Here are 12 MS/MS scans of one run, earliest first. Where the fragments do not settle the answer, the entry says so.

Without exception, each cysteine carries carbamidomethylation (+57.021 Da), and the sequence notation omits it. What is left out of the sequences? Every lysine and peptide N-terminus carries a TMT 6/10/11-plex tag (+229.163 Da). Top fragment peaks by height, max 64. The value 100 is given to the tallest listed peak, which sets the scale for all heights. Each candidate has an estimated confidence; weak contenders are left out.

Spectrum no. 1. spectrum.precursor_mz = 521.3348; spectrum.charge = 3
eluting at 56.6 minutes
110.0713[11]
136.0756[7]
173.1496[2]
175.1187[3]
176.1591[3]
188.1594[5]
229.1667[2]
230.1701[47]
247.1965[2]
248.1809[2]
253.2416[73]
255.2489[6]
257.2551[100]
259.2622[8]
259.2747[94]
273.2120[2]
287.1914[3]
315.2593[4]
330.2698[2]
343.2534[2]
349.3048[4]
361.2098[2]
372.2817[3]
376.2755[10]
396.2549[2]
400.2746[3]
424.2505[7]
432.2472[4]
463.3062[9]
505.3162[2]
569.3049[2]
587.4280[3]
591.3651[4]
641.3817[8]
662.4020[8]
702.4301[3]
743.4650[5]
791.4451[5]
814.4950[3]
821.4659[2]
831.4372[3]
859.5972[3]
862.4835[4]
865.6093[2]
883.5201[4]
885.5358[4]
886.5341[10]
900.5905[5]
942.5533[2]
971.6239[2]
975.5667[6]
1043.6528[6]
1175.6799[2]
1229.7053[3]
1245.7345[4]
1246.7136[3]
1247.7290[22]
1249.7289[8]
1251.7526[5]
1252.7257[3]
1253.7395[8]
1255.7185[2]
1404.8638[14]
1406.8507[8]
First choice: KLAEAQSK (0.90)
Bonds covered: 7 of 7
Peak annotations: 230.1701 intact tag; 376.2755 y1; 463.3062 y2; 587.4280 b1; 591.3651 y3; 662.4020 y4; 791.4451 y5; 862.4835 y6; 900.5905 b4; 971.6239 b5; 975.5667 y7

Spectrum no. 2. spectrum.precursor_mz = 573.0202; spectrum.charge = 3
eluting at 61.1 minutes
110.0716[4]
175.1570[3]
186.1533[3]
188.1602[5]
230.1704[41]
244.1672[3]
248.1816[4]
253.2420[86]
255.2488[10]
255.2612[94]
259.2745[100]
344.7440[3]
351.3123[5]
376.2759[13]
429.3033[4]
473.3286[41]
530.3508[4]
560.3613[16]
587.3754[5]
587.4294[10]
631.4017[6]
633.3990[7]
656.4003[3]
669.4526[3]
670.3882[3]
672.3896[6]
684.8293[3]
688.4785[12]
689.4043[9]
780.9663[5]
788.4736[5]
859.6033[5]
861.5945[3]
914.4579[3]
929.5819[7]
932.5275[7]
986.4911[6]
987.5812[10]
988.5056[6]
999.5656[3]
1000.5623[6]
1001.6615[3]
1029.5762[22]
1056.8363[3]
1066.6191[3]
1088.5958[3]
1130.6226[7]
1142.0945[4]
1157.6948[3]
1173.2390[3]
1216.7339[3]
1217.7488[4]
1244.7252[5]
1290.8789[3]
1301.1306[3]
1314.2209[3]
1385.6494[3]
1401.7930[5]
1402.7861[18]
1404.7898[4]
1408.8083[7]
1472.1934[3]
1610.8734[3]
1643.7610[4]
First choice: KTPGSVESPK (0.99)
Bonds covered: 8 of 9
Peak annotations: 230.1704 intact tag; 344.7440 b2++; 376.2759 y1; 473.3286 y2; 560.3613 y3; 587.4294 b1; 688.4785 b2; 689.4043 y4; 788.4736 y5; 929.5819 b5; 932.5275 y7; 1029.5762 y8; 1130.6226 y9; 1157.6948 b7; 1216.7339 a8; 1244.7252 b8

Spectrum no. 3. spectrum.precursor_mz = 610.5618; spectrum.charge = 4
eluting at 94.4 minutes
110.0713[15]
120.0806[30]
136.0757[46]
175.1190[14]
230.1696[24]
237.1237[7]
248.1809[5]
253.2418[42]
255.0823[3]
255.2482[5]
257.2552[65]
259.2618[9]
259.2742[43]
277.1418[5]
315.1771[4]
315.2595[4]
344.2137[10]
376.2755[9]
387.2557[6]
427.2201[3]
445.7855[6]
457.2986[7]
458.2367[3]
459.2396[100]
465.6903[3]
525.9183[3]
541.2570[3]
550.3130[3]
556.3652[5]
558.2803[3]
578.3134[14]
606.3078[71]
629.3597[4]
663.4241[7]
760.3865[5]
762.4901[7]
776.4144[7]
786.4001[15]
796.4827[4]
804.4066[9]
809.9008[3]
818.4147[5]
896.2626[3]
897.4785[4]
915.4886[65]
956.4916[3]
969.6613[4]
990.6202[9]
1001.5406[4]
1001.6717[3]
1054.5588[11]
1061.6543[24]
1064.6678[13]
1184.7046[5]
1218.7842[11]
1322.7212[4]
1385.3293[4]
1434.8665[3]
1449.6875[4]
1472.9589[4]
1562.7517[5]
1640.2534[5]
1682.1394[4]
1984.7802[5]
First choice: GGDFPTYYTHRPETVISNR (0.90)
Bonds covered: 6 of 18
Peak annotations: 110.0713 imm H; 120.0806 imm F; 136.0757 imm Y; 175.1190 y1; 230.1696 intact tag; 344.2137 b2; 427.2201 internal PETV; 459.2396 b3; 558.2803 internal YTHR; 578.3134 a4; 606.3078 b4; 776.4144 a6; 786.4001 b6-H2O; 804.4066 b6; 809.9008 y13-NH3++; 818.4147 y13++; 897.4785 y8-H2O; 915.4886 y8; 1054.5588 y9-NH3

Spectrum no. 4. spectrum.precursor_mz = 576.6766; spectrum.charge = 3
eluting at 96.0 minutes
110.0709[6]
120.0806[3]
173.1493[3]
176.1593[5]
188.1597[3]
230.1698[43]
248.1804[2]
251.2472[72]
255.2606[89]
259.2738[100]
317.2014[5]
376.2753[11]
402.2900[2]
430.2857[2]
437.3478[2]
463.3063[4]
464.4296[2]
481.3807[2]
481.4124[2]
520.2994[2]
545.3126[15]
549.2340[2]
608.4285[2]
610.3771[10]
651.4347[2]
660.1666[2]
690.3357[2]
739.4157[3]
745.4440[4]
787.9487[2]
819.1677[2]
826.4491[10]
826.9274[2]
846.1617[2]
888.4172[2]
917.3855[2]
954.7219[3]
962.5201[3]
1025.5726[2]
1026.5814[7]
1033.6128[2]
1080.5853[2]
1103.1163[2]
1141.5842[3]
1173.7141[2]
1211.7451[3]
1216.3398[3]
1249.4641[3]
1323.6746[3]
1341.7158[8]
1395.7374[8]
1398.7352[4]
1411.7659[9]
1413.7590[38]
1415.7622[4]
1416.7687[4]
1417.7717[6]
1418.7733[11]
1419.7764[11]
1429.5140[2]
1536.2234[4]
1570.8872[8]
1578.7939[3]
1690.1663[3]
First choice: SLDKSEFSK (0.90)
Bonds covered: 8 of 8
Peak annotations: 120.0806 imm F; 230.1698 intact tag; 317.2014 b1; 376.2753 y1; 402.2900 a2; 430.2857 b2; 463.3063 y2; 545.3126 b3; 610.3771 y3; 739.4157 y4; 826.4491 y5

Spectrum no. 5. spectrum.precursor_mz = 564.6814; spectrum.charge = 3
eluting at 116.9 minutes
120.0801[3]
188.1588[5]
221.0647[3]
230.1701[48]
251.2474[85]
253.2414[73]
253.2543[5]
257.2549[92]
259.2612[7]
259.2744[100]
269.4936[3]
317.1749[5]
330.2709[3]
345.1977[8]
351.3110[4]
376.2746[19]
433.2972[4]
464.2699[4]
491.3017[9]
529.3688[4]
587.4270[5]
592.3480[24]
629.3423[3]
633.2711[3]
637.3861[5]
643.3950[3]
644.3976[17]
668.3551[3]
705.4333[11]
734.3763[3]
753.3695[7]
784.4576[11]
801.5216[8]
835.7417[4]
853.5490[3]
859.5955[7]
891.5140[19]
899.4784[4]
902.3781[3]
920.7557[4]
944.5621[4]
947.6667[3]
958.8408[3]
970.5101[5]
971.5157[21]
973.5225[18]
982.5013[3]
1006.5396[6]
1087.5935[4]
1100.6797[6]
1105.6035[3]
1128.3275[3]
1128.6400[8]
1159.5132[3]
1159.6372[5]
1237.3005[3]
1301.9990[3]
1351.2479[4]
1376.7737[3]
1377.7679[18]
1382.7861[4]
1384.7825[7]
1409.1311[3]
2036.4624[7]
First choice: KVDWLTDK (0.90)
Bonds covered: 7 of 7
Peak annotations: 230.1701 intact tag; 376.2746 y1; 491.3017 y2; 587.4270 b1; 592.3480 y3; 705.4333 y4; 801.5216 b3; 891.5140 y5; 1006.5396 y6; 1087.5935 y7-H2O; 1100.6797 b5; 1105.6035 y7

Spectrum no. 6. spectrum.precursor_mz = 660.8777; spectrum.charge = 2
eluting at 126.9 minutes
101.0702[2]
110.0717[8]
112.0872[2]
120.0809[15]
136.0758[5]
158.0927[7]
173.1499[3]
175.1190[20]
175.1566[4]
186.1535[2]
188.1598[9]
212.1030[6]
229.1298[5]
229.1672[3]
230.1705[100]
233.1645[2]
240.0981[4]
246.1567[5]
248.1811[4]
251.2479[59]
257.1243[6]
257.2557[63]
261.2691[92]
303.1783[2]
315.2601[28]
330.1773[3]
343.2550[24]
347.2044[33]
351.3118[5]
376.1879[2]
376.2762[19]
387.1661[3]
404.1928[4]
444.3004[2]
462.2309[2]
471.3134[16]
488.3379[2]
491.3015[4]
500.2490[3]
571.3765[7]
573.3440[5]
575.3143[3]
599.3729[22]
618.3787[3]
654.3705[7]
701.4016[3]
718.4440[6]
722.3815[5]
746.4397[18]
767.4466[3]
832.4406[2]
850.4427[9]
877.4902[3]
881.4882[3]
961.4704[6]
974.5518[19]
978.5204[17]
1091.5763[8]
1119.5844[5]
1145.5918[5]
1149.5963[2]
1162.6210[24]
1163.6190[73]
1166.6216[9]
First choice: IQQFIDTAR (0.99)
Bonds covered: 8 of 8
Peak annotations: 101.0702 imm Q; 112.0872 imm R-NH3; 120.0809 imm F; 158.0927 y1-NH3; 175.1190 y1; 229.1298 y2-NH3; 230.1705 intact tag; 246.1567 y2; 315.2601 a1; 330.1773 y3-NH3; 343.2550 b1; 347.2044 y3; 376.1879 internal FID; 404.1928 internal QQF; 462.2309 y4; 471.3134 b2; 571.3765 a3; 575.3143 y5; 599.3729 b3; 718.4440 a4; 722.3815 y6; 746.4397 b4; 850.4427 y7; 961.4704 y8-NH3; 974.5518 b6

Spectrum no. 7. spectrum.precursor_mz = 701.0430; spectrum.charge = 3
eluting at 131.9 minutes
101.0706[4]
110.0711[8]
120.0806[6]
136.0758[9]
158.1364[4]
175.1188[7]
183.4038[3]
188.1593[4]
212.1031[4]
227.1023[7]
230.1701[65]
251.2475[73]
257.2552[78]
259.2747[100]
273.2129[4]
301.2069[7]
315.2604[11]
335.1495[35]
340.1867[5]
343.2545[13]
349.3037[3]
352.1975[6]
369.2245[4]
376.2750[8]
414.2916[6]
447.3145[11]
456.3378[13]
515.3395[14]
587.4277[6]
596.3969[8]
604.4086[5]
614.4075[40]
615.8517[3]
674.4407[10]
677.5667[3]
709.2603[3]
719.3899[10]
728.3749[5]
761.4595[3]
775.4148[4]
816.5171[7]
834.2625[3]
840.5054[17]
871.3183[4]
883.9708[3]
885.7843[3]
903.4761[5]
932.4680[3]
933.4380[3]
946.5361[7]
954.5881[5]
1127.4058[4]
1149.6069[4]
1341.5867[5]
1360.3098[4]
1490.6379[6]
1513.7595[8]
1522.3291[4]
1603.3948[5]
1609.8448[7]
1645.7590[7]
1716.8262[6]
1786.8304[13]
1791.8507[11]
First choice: LLFAAAGKEYEDCR (0.99)
Bonds covered: 7 of 13
Peak annotations: 120.0806 imm F; 136.0758 imm Y; 175.1188 y1; 230.1701 intact tag; 315.2604 a1; 335.1495 y2; 343.2545 b1; 456.3378 b2; 674.4407 b4; 816.5171 b6; 871.3183 y6

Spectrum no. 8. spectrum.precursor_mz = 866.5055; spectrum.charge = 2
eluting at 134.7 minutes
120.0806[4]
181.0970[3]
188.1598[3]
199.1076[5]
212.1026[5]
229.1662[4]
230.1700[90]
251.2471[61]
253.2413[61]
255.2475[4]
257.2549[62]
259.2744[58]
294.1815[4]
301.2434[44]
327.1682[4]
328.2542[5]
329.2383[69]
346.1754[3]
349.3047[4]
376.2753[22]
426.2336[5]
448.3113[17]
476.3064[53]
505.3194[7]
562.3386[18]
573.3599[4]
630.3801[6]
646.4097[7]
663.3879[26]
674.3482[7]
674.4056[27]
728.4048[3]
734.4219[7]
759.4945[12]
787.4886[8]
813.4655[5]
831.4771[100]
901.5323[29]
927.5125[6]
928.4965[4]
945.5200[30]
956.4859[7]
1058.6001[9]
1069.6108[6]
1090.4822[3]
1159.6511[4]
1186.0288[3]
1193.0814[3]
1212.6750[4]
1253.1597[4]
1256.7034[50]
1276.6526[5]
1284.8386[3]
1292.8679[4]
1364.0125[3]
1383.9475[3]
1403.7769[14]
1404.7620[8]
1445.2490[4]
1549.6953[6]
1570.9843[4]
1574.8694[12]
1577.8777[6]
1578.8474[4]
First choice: VFPTINPATGEK (0.99)
Bonds covered: 11 of 11
Peak annotations: 120.0806 imm F; 181.0970 internal PT-H2O; 199.1076 internal PT; 212.1026 internal NP; 230.1700 intact tag; 301.2434 a1; 327.1682 internal PATG; 329.2383 b1; 346.1754 internal FPT; 376.2753 y1; 426.2336 internal PTIN; 448.3113 a2; 476.3064 b2; 505.3194 y2; 562.3386 y3; 573.3599 b3; 646.4097 a4; 663.3879 y4; 674.4056 b4; 734.4219 y5; 759.4945 a5; 787.4886 b5; 813.4655 y6-H2O; 831.4771 y6; 901.5323 b6; 927.5125 y7-H2O; 928.4965 y7-NH3; 945.5200 y7; 1058.6001 y8; 1159.6511 y9; 1256.7034 y10; 1403.7769 y11

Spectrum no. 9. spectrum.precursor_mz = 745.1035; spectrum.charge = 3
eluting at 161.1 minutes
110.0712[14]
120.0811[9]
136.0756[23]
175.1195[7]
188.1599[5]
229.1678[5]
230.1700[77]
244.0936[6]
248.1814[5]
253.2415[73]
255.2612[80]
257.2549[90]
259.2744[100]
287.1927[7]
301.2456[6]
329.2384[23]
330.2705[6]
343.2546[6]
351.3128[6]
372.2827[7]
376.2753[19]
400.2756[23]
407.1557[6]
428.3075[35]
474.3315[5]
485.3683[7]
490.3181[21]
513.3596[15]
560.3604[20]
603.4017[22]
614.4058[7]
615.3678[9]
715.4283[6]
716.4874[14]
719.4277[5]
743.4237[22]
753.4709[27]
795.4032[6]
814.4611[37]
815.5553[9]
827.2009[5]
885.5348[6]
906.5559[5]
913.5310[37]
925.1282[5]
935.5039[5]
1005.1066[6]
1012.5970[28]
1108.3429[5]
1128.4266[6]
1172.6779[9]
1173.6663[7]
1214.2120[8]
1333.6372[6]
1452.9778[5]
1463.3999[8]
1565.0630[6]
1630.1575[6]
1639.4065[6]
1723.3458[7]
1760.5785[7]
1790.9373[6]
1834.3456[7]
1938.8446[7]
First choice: LGTNQAVVYNEVLLNK (0.99)
Bonds covered: 12 of 15
Peak annotations: 136.0756 imm Y; 230.1700 intact tag; 343.2546 b1; 372.2827 a2; 376.2753 y1; 400.2756 b2; 407.1557 internal YNE; 490.3181 y2; 603.4017 y3; 615.3678 b4; 715.4283 a5; 716.4874 y4; 743.4237 b5; 814.4611 b6; 815.5553 y5; 885.5348 a7; 913.5310 b7; 1012.5970 b8

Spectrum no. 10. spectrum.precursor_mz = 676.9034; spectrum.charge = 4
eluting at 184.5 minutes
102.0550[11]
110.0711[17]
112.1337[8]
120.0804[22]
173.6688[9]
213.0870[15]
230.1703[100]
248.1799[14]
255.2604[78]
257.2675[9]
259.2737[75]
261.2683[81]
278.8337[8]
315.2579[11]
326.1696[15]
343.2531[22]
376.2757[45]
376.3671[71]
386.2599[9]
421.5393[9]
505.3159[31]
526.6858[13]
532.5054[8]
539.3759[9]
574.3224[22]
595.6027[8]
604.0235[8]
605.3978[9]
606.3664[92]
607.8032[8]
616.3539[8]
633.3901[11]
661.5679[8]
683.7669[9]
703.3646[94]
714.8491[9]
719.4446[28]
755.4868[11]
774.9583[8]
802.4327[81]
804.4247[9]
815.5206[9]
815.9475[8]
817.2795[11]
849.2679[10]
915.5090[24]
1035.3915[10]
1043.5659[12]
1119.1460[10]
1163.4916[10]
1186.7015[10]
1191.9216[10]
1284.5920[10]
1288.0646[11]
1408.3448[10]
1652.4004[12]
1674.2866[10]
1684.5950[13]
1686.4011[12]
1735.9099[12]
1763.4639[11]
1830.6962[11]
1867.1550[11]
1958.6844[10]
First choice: ICAEVIQFKPDLIITEK (0.99)
Bonds covered: 10 of 16
Peak annotations: 102.0550 imm E; 120.0804 imm F; 230.1703 intact tag; 315.2579 a1; 326.1696 internal PDL; 343.2531 b1; 376.2757 y1; 505.3159 y2; 574.3224 b3; 606.3664 y3; 633.3901 internal QFK; 703.3646 b4; 719.4446 y4; 802.4327 b5; 915.5090 b6; 1043.5659 b7

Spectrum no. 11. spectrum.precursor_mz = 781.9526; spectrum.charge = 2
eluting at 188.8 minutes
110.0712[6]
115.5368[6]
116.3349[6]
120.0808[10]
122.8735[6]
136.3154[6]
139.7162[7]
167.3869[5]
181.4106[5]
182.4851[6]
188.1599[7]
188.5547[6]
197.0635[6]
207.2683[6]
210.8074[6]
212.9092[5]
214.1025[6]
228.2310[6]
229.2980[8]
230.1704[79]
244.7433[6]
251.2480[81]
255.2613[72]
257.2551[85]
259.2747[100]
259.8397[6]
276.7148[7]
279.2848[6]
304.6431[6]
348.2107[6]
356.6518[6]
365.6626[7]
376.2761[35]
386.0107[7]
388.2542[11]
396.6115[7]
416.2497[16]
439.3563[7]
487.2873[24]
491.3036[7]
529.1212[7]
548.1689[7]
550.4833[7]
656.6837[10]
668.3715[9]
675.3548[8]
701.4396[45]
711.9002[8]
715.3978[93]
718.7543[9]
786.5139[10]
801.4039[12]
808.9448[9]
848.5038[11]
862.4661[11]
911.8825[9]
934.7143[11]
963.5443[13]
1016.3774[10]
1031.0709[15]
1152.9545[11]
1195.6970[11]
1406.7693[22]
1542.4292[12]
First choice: WALDFPLDK (0.99)
Bonds covered: 7 of 8
Peak annotations: 120.0808 imm F; 230.1704 intact tag; 376.2761 y1; 388.2542 a1; 416.2497 b1; 487.2873 b2; 491.3036 y2; 701.4396 y4; 715.3978 b4; 848.5038 y5; 862.4661 b5; 963.5443 y6

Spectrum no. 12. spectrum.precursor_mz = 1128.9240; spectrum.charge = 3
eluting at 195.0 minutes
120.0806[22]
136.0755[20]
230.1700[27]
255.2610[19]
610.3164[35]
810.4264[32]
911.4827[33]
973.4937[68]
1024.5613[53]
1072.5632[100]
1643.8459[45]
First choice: HQDVTYVPEPSFLTEFQILHFNPQLR (0.60); or anything else (0.40)
Peak annotations: 120.0806 imm F; 136.0755 imm Y; 230.1700 intact tag; 610.3164 b3; 810.4264 b5; 911.4827 y7; 973.4937 b6; 1024.5613 y8; 1072.5632 b7

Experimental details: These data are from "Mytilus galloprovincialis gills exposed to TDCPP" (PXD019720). Sample: Mytilus galloprovincialis. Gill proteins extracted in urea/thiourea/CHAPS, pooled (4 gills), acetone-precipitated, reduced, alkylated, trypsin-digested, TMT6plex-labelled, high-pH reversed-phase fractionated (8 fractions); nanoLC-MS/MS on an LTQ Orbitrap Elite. Protease used: trypsin. Run on LTQ Orbitrap Elite.